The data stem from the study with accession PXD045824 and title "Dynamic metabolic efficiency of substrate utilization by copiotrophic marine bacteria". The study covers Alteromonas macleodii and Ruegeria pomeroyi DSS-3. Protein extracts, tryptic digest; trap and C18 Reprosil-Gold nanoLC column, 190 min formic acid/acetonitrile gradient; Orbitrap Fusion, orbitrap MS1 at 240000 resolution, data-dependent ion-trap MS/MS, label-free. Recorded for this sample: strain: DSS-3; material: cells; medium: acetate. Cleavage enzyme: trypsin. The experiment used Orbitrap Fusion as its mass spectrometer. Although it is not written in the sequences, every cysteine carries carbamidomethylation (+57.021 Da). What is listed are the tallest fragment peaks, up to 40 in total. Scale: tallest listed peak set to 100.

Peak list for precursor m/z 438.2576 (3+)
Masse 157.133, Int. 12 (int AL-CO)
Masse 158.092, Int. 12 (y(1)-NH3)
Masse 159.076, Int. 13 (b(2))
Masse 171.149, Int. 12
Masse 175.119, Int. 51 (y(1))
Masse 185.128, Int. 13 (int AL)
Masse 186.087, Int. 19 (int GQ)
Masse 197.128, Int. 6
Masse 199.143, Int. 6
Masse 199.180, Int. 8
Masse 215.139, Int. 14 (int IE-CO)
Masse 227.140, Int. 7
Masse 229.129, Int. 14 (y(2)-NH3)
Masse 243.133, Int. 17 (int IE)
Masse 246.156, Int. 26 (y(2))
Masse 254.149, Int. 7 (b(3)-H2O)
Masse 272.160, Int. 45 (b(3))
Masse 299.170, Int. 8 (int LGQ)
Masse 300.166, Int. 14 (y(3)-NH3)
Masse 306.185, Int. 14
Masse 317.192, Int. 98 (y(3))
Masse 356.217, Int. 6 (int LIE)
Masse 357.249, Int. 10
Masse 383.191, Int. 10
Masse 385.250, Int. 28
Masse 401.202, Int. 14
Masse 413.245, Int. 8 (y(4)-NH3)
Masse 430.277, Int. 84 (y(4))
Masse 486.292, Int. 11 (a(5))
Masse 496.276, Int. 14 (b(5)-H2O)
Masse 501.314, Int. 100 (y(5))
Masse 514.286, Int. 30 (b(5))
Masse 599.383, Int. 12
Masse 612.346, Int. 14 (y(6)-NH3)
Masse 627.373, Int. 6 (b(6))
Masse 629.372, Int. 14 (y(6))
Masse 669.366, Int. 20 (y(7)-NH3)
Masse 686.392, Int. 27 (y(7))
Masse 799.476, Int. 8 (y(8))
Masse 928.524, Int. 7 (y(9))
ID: TGLIELGQALAAR
Chance of being right: 99%
Mods: none; Precursor mass error: -0.1 ppm; Explained intensity: 85%; Bonds covered: 11 of 12; Protein match: Bifunctional purine biosynthesis protein PurH (purH, Q5LN38); Stretches of unproven order: T1-G2